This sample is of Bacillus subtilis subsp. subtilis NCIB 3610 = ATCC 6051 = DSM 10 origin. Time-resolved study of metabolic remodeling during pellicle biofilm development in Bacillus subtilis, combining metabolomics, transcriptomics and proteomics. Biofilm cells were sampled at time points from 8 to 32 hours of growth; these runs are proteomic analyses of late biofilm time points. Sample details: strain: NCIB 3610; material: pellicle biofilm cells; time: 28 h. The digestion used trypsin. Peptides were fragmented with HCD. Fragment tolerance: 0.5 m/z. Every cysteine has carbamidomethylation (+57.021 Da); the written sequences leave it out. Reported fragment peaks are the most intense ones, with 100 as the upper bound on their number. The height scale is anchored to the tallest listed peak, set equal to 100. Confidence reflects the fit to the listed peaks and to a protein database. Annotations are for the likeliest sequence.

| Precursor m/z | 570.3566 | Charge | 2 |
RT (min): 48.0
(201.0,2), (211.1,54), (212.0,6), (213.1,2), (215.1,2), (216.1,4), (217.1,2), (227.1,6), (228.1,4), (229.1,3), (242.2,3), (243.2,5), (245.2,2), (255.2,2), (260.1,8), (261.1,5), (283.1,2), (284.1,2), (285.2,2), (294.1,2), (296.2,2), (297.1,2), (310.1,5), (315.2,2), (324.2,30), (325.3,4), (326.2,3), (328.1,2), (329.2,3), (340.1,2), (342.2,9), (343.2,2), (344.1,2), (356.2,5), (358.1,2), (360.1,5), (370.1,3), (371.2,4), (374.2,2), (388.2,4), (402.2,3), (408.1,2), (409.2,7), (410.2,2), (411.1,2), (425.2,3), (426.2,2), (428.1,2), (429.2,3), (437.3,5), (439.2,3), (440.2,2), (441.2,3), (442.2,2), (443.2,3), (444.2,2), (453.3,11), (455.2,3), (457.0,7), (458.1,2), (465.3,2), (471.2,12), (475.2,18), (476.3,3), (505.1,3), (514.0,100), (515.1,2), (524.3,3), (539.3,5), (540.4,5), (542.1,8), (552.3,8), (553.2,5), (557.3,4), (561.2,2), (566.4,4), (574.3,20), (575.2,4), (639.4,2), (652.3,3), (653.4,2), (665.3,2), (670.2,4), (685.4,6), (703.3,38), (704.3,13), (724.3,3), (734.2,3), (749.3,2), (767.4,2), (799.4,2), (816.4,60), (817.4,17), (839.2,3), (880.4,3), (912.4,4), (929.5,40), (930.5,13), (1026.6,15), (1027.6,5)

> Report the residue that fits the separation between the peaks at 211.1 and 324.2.
Observed 113.1, residue mass 113.1, matched to leucine or isoleucine (L/I).

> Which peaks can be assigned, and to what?
mz,ion
260.1,y2 +LK
388.2,y3 +Q
475.2,y4 +S
574.3,y5 +V
703.3,y6 +E
816.4,y7 +L
929.5,y8 +L
1026.6,y9 +P
514.0,y9 2+
211.1,b2 +LP
324.2,b3 +L
437.3,b4 +L
665.3,b6 +EV
880.4,b8 +SQ
242.2,y2-H2O
370.1,y3-H2O
371.2,y3-NH3
557.3,y5-NH3
685.4,y6-H2O
799.4,y7-NH3
296.2,a3
476.3,y4 isotope
575.2,y5 isotope
704.3,y6 isotope
817.4,y7 isotope
930.5,y8 isotope
1027.6,y9 isotope

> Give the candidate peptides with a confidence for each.
LPLLEVSQLK
Conf.: firm, 99%